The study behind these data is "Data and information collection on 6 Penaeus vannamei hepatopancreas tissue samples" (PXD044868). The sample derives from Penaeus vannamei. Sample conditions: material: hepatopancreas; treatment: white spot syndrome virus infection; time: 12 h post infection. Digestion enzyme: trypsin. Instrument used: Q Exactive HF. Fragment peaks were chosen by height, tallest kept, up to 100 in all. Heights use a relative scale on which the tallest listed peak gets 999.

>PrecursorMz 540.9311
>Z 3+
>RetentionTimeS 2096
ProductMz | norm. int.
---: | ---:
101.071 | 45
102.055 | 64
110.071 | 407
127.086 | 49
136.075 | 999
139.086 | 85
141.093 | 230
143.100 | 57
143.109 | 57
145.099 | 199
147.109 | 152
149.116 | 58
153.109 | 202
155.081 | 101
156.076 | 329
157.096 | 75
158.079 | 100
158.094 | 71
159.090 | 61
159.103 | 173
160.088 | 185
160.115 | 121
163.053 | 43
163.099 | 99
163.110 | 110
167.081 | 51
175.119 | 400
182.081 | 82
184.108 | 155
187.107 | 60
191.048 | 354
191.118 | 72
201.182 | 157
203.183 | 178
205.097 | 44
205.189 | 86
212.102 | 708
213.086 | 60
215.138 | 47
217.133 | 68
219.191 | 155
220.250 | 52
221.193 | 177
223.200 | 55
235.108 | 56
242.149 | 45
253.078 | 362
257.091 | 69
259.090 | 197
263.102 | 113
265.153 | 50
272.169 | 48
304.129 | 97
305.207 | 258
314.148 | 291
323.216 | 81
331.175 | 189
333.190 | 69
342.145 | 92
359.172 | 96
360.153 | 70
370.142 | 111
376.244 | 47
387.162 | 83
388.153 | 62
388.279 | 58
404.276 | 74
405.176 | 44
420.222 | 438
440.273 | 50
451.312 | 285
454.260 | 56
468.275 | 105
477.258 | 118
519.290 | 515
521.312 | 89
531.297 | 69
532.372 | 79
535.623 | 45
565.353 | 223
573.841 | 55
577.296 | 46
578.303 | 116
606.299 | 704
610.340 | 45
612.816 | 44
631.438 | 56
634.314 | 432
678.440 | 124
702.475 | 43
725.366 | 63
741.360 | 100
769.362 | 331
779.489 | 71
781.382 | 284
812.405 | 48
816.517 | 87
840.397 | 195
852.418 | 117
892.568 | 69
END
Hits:
* [+304.2054]-DGEYAFDVSSAR (firm, 99%)
Chemical formula: C63[13C]7H105N18[15N]O25
Intensity explained: 33%
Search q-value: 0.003
Protein: Protein disulfide-isomerase A5 (C7M84_003451, A0A423TN25)
Location: 343-354
Taxon: Penaeus vannamei
Order taken from the database: D1-G2, S10-A11
Labelled peaks: y1 (175.119), y3 (333.190), y4 (420.222), y5 (519.290), y6 (634.314), y7 (781.382), y8 (852.418), b2 (477.258), b3 (606.299), b4 (769.362), b5 (840.397), y1-NH3 (158.094), a3 (578.303), a5 (812.405), E immonium (102.055), Y immonium (136.075)